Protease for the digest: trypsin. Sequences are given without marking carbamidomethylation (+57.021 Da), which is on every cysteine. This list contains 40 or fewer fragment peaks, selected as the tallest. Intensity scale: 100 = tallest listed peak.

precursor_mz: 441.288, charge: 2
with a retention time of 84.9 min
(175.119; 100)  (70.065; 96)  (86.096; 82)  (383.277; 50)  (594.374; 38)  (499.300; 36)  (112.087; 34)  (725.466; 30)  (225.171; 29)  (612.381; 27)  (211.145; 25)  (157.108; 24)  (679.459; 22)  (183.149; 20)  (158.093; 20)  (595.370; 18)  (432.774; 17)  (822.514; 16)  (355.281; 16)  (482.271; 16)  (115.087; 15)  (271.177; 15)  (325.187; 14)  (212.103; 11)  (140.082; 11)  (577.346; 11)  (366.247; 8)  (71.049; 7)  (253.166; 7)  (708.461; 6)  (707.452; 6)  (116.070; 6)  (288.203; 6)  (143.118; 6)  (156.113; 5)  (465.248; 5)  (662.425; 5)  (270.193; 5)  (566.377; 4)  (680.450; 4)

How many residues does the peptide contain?
The peptide has 7 residues.

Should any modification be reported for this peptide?
The answer is no.

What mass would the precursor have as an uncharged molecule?
The value is 880.561 Da, the product of (m/z − 1.00728) and 2.

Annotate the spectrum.
70.07 (imm. P) | 86.10 (imm. L/I) | 112.09 (imm. R-NH3) | 157.11 (y1-H2O+) | 158.09 (y1-NH3+) | 175.12 (y1+) | 183.15 (internal LP-CO) | 211.15 (internal LP) | 212.10 (internal PN) | 253.17 (b2-NH3+) | 270.19 (b2+) | 271.18 (y2-NH3+) | 288.20 (y2+) | 325.19 (internal LPN) | 355.28 (a3+) | 366.25 (b3-NH3+) | 383.28 (b3+) | 432.77 (precursor-NH3++) | 482.27 (y4-NH3+) | 499.30 (y4+) | 566.38 (a5+) | 577.35 (b5-NH3+) | 594.37 (b5+) | 612.38 (y5+) | 679.46 (a6+) | 707.45 (b6+) | 725.47 (y6+)

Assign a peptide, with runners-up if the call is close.
RLLPNLR
Probability correct: 99%
Other possibilities: none

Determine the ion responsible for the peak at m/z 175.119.
That peak, m/z 175.119, is y1+: the last residue (R), charge 1+.